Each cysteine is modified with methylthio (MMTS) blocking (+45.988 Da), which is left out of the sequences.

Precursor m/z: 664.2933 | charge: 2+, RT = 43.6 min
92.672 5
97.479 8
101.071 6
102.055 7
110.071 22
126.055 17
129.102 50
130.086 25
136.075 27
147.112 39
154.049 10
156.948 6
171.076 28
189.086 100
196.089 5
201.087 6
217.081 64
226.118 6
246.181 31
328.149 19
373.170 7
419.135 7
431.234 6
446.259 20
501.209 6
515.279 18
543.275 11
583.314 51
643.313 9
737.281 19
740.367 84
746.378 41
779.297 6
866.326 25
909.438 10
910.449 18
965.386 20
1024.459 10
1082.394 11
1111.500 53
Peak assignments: 189.086 -> a2; 217.081 -> b2; 1111.500 -> y9; 583.314 -> y5; 129.102 -> y1-H2O; 746.378 -> y6; 147.112 -> y1; 246.181 -> y2; 136.075 -> imm(Y); 130.086 -> y1-NH3; 110.071 -> imm(H); 446.259 -> y4; 1082.394 -> b9; 909.438 -> y7; 1024.459 -> y8; 102.055 -> imm(E); 419.135 -> b4; 201.087 -> int AE; 501.209 -> int YHAE
Sequences that fit:
1. SESDYYHAEVK | 99%
Modifications: none | Precursor mass error: -0.6 ppm | Matched intensity: 64% | Cleavages seen: 8 of 10 | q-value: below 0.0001 | Taxon: Saccharomyces cerevisiae | Observed mass: 1326.572 Da

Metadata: Sample species: Saccharomyces cerevisiae. Sample details: material: whole cell lysate, affinity pulldown eluate; medium: YPD; time: mid-exponential phase. Peptides were produced with trypsin as the protease. Instrument: Q Exactive.